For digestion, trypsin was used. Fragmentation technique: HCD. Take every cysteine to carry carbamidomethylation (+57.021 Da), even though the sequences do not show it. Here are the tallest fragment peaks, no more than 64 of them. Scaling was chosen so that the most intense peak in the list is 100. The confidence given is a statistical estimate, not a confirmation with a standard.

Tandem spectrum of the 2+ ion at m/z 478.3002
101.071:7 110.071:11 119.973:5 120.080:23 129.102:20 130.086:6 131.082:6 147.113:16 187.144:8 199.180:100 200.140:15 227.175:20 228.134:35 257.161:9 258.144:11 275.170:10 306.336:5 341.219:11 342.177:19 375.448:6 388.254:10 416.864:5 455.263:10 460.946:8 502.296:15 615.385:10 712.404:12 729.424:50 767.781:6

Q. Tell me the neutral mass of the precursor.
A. Computed: 954.586 Da. Method: (m/z − 1.00728) × 2.

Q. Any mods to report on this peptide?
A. None to report.

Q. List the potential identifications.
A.
- LINLNIQK (99%)

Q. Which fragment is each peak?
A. Imm-Q = 101.071, y(1)-H2O = 129.102, y(1)-NH3 = 130.086, y(1) = 147.113, a(2) = 199.180, IN-CO internal = 200.140, b(2) = 227.175, IN internal = 228.134, y(2)-H2O = 257.161, y(2)-NH3 = 258.144, y(2) = 275.170, b(3) = 341.219, NLN internal = 342.177, y(3) = 388.254, INLN internal = 455.263, y(4) = 502.296, y(5) = 615.385, y(6)-NH3 = 712.404, y(6) = 729.424

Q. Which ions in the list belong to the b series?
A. b2 and b3.

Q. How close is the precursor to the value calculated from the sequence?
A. Calc. m/z 478.3004, error -0.4 ppm.

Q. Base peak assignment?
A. Peak at m/z 199.180, assigned a(2): the first 2 residues (LI), charge 1+, minus CO.